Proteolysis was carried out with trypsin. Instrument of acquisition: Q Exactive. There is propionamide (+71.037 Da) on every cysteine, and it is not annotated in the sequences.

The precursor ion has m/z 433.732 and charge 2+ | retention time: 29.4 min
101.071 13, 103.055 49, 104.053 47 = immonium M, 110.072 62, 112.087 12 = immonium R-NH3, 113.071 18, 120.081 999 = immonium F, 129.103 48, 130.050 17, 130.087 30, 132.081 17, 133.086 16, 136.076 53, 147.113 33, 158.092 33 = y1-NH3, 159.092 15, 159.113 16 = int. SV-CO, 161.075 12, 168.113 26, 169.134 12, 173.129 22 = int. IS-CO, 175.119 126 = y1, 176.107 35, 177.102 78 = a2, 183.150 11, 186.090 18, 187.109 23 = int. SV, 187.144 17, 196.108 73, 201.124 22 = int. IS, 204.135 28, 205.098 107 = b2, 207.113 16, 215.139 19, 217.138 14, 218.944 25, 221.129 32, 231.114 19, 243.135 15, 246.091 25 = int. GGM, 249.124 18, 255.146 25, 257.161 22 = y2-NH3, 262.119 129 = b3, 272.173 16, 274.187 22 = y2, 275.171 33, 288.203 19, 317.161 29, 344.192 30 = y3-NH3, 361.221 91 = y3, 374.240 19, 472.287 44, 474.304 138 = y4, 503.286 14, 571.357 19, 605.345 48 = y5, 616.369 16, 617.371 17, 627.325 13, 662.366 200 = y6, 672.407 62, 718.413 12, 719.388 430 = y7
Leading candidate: FGGMISVR (confidence 0.99)
Mods: none; Elemental formula: C38H63N11O10S; Theoretical neutral mass: 865.4480 Da; Bond coverage: 7 of 7; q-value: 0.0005; Precursor neutral mass: 865.449 Da